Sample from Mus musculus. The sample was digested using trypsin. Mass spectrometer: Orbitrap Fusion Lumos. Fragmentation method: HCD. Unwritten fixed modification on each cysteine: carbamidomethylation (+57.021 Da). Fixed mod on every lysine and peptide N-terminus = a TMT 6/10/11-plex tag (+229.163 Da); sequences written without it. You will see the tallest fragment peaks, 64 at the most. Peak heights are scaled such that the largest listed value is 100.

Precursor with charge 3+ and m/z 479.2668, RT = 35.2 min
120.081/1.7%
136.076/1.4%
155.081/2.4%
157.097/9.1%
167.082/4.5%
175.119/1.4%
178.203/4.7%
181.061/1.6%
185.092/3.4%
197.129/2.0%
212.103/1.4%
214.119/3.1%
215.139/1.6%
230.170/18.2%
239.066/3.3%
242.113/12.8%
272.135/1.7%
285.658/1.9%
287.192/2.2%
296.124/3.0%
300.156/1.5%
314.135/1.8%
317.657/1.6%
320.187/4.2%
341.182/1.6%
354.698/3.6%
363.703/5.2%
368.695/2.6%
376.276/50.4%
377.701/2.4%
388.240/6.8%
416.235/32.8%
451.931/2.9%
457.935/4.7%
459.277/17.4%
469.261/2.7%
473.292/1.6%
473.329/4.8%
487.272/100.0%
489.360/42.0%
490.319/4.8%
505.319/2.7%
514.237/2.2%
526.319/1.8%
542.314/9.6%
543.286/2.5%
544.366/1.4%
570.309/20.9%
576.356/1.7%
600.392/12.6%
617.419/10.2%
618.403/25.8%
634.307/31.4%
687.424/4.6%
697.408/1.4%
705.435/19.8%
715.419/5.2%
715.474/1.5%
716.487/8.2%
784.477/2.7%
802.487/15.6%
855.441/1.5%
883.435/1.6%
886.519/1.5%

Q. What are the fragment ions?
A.
y1	376.28
y2	489.36
y3	618.40
y4	705.44
y5	802.49
b1	287.19
b2	416.24
b3	487.27
b4	634.31
y3-H2O	600.39
y4-H2O	687.42
y5-H2O	784.48
b3-H2O	469.26
b4-CH4SO	570.31
b7-CH4SO	883.44
a2	388.24
a3	459.28
prec-CH4SO³⁺	457.94
internal-PS-CO	157.10
internal-PS-H2O	167.08
internal-PS	185.09
internal-PSE-H2O	296.12
internal-PSE	314.14
tag ion	230.17

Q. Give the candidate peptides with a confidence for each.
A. GEAM[Oxidation]PSELK
ID confidence: 0.99

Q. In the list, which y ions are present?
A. y1, y2, y3, y4 and y5.

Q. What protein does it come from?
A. Glyoxylate reductase/hydroxypyruvate reductase (Grhpr, Q91Z53), residues 319 to 327.